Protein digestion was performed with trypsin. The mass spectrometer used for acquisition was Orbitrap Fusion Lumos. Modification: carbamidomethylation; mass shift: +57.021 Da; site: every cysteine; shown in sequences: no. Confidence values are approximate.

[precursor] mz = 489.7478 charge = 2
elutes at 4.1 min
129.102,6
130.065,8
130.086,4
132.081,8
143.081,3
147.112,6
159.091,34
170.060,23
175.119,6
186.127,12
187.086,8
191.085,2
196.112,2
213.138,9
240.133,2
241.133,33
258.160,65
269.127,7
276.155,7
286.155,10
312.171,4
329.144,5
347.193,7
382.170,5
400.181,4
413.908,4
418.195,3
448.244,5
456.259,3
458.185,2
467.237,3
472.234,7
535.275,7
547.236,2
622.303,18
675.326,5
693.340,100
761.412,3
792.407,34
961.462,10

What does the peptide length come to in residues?
The peptide has 9 residues.

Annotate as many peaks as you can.
| m/z | ion |
|---|---|
| 129.10 | y1-H2O |
| 130.09 | y1-NH3 |
| 147.11 | y1 |
| 159.09 | imm(W) |
| 258.16 | a2 |
| 276.16 | y2 |
| 286.16 | b2 |
| 347.19 | y3 |
| 448.24 | y4 |
| 535.28 | y5 |
| 622.30 | y6 |
| 675.33 | y7-H2O |
| 693.34 | y7 |
| 792.41 | y8 |

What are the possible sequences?
WVASSTAEK
P(correct): 99%
Competing matches: n/a

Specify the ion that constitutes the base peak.
The identity of the m/z 693.340 peak is y7: the last 7 residues (ASSTAEK), charge 1+.